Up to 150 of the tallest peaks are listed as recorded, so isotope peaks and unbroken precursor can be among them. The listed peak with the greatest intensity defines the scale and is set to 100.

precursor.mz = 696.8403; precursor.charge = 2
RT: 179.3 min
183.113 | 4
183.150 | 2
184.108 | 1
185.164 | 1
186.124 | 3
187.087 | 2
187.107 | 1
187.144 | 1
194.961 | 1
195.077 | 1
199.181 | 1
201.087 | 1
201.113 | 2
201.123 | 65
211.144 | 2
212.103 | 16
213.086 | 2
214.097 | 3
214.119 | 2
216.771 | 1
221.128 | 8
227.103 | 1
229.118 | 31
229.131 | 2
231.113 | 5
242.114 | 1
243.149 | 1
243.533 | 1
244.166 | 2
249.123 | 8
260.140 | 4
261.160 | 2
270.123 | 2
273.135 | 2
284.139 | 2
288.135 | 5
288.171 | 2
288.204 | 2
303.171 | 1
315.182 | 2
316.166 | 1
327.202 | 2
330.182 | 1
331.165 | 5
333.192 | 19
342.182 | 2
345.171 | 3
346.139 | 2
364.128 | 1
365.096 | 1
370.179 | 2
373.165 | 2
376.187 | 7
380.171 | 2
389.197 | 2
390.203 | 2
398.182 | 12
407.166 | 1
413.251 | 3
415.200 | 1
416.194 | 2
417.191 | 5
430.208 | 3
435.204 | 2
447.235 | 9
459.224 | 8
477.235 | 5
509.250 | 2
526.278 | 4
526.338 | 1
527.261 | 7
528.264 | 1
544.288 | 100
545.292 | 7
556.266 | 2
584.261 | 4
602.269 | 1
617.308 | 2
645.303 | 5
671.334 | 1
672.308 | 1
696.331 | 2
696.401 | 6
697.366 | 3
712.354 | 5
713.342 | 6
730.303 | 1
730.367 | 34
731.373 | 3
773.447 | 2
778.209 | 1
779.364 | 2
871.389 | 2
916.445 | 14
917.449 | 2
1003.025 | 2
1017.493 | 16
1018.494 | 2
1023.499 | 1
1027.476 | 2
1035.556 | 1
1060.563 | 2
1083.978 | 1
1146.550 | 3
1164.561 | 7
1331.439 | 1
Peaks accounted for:
333.192 y(2) +WK
447.235 y(3) +N
544.288 y(4) +P
730.367 y(5) +W
916.445 y(6) +W
1017.493 y(7) +T
509.250 y(7)++
1164.561 y(8) +F
229.118 b(2) +DL
376.187 b(3) +F
477.235 b(4) +T
315.182 y(2)-H2O
316.166 y(2)-NH3
430.208 y(3)-NH3
526.278 y(4)-H2O
527.261 y(4)-NH3
713.342 y(5)-NH3
1146.550 y(8)-H2O
459.224 b(4)-H2O
645.303 b(5)-H2O
201.123 a(2)
184.108 int. PN-CO
212.103 int. PN
221.128 int. FT-CO
231.113 int. FT-H2O
249.123 int. FT
260.140 int. TW-CO
261.160 int. LF
270.123 int. TW-H2O
284.139 int. WP
288.135 int. TW
345.171 int. WW-CO
373.165 int. WW
398.182 int. WPN
417.191 int. FTW-H2O
435.204 int. FTW
584.261 int. WWPN
528.264 y(4)-NH3 M+1
545.292 y(4) M+1
731.373 y(5) M+1
917.449 y(6) M+1
1018.494 y(7) M+1
Rank 1: DLFTWWPNWK
Match confidence: almost certain, 99%
Competing matches: none found
Chemical formula: C71H89N15O15 | Theoretical neutral mass: 1391.6663 Da | Matched intensity: 79% | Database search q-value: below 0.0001 | Protein match: AP (Apurinic or apyrimidinic) endonuclease, xth family (xth, Q8KAM0) | Protein's organism: Chlorobaculum tepidum | Order not fixed by the main ion series: D1-L2, W9-K10

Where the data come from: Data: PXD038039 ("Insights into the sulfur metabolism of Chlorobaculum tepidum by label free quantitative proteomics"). Sampled organism(s): Chlorobaculum tepidum TLS. The sample: material: whole cell lysate; time: 40 hours post incubation. The protease used was trypsin. Precursor fragmentation: HCD.